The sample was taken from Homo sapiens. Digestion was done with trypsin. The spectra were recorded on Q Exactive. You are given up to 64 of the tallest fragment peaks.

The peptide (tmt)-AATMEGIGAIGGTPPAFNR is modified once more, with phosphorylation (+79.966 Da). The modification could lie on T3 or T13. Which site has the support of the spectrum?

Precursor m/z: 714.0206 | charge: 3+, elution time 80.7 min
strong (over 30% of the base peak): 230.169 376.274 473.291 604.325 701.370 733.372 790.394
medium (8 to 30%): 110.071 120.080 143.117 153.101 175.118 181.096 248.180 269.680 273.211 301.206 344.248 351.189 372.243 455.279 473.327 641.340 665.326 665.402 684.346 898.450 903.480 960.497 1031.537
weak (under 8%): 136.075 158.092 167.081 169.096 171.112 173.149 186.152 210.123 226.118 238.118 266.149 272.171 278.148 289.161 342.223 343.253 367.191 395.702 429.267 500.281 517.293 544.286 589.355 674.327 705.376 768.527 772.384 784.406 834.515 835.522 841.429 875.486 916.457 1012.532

The evidence from b3 at 473.291, b5 at 733.372 and b6 at 790.394 fits T13 and not T3. (tmt)-AATMEGIGAIGGT(ph)PPAFNR, modified at T13.

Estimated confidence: near certain, 99%
Fragment ions:
mz,ion
175.118,y1
289.161,y2
701.370,y6
351.189,y6++
301.206,b1
372.243,b2
473.291,b3
604.325,b4
733.372,b5
790.394,b6
903.480,b7
960.497,b8
1031.537,b9
158.092,y1-NH3
684.346,y6-NH3
784.406,y7-H3PO4
841.429,y8-H3PO4
898.450,y9-H3PO4
455.279,b3-H2O
772.384,b6-H2O
273.211,a1
344.248,a2
705.376,a5
875.486,a7
143.117,internal GI-CO
169.096,internal PA
171.112,internal GI
266.149,internal PPA
120.080,Imm-F
230.169,tag ion